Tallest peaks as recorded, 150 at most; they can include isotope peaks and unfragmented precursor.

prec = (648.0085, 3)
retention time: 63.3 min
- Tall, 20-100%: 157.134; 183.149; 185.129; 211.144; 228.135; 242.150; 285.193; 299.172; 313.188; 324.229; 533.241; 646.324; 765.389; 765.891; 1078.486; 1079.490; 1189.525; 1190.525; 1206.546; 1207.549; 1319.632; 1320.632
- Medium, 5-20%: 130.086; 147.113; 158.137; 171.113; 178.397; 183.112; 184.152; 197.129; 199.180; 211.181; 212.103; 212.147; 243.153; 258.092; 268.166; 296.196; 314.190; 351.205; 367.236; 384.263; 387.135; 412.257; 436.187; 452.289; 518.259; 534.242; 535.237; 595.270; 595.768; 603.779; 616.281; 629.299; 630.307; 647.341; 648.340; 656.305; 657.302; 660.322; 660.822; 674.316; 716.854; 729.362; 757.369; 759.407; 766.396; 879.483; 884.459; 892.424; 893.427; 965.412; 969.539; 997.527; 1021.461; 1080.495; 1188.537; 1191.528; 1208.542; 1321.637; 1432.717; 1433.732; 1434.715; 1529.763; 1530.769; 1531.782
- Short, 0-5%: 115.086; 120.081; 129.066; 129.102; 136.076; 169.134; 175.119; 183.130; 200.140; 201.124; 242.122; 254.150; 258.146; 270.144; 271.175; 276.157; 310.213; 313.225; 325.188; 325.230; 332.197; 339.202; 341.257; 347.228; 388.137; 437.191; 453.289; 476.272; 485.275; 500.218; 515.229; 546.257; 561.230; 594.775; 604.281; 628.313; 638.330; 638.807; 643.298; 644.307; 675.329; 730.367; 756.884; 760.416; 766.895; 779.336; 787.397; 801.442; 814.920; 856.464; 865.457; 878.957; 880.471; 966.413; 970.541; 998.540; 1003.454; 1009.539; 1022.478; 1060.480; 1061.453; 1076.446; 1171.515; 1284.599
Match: no peptide assigned
Measured neutral mass: 1941.004 Da

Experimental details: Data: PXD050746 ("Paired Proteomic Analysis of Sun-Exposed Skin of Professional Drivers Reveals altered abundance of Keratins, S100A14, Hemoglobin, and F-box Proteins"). Sample species: Homo sapiens. Facial skin collected by microdermabrasion-like sampling; bead-vortex lysis, RapiGest extraction, reduction, alkylation, trypsin digestion, desalting; nanoLC-MS/MS data-dependent acquisition on Orbitrap Fusion Lumos, label-free XIC quantitation in PatternLab V. Sample details: material: facial skin (microdermabrasion sample). Digest: trypsin. Mass spectrometer Orbitrap Fusion Lumos, fragmentation HCD.